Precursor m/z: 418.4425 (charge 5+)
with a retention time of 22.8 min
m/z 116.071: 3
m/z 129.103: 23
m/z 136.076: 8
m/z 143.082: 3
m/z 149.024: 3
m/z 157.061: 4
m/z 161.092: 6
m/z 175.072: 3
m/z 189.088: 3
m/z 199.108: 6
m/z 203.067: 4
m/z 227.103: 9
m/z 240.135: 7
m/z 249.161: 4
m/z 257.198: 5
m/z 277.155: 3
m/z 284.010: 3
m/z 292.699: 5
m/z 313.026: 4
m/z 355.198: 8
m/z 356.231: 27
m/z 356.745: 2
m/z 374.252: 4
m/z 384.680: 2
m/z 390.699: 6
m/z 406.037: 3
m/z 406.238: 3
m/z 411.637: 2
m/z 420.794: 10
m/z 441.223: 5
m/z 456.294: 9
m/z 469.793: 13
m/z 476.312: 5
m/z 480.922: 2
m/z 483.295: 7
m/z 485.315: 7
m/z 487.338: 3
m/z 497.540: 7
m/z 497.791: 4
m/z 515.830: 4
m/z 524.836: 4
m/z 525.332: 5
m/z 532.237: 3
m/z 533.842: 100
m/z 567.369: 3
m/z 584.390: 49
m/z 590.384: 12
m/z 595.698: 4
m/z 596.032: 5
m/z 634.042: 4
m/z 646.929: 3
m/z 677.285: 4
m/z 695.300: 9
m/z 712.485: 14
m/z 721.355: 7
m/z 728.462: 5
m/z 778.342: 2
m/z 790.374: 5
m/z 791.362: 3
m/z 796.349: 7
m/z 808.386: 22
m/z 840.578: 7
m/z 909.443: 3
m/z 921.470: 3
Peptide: TSDNSKYLLPEKKPLARK
Estimated confidence: 0.99
Other contenders: none
Molecular formula: C93H158N26O28 | Theoretical neutral mass: 2087.1739 Da | Mass error: +1.1 ppm | Matched intensity: 72% | Backbone bonds with an ion: 12 of 17 | Protein's organism: Homo sapiens | Observed mass: 2087.176 Da | Residues the ladder does not order: T1-S2, N4-K6, A16-K18
Peak assignments:
m/z 116.071: 3 <none>
m/z 129.103: 23 <y1-18>
m/z 136.076: 8 <immonium Y>
m/z 143.082: 3 <none>
m/z 149.024: 3 <none>
m/z 157.061: 4 <none>
m/z 161.092: 6 <a2>
m/z 175.072: 3 <int(SD-28)>
m/z 189.088: 3 <b2>
m/z 199.108: 6 <int(PE-28)>
m/z 203.067: 4 <int(SD)>
m/z 227.103: 9 <int(PE)>
m/z 240.135: 7 <none>
m/z 249.161: 4 <int(YL-28)>
m/z 257.198: 5 <int(KK)>
m/z 277.155: 3 <int(YL)>
m/z 284.010: 3 <none>
m/z 292.699: 5 <y5^2+>
m/z 313.026: 4 <none>
m/z 355.198: 8 <int(PEK)>
m/z 356.231: 27 <y9^3+>
m/z 356.745: 2 <y6^2+>
m/z 374.252: 4 <y3>
m/z 384.680: 2 <none>
m/z 390.699: 6 <none>
m/z 406.037: 3 <none>
m/z 406.238: 3 <none>
m/z 411.637: 2 <none>
m/z 420.794: 10 <y7^2+>
m/z 441.223: 5 <none>
m/z 456.294: 9 <none>
m/z 469.793: 13 <none>
m/z 476.312: 5 <y8-18^2+>
m/z 480.922: 2 <none>
m/z 483.295: 7 <int(PEKK)>
m/z 485.315: 7 <y8^2+>
m/z 487.338: 3 <y4>
m/z 497.540: 7 <none>
m/z 497.791: 4 <none>
m/z 515.830: 4 <none>
m/z 524.836: 4 <y9-18^2+>
m/z 525.332: 5 <y9-17^2+>
m/z 532.237: 3 <none>
m/z 533.842: 100 <y9^2+>
m/z 567.369: 3 <none>
m/z 584.390: 49 <y5>
m/z 590.384: 12 <y10^2+>
m/z 595.698: 4 <y15^3+>
m/z 596.032: 5 <y15^3+ isotope>
m/z 634.042: 4 <y16^3+>
m/z 646.929: 3 <y11^2+>
m/z 677.285: 4 <none>
m/z 695.300: 9 <none>
m/z 712.485: 14 <y6>
m/z 721.355: 7 <none>
m/z 728.462: 5 <y12^2+>
m/z 778.342: 2 <b7-18>
m/z 790.374: 5 <none>
m/z 791.362: 3 <none>
m/z 796.349: 7 <b7>
m/z 808.386: 22 <none>
m/z 840.578: 7 <y7>
m/z 909.443: 3 <b8>
m/z 921.470: 3 <none>

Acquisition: Material from Homo sapiens was analysed. The digest was prepared with trypsin. Fragment ions were generated by HCD.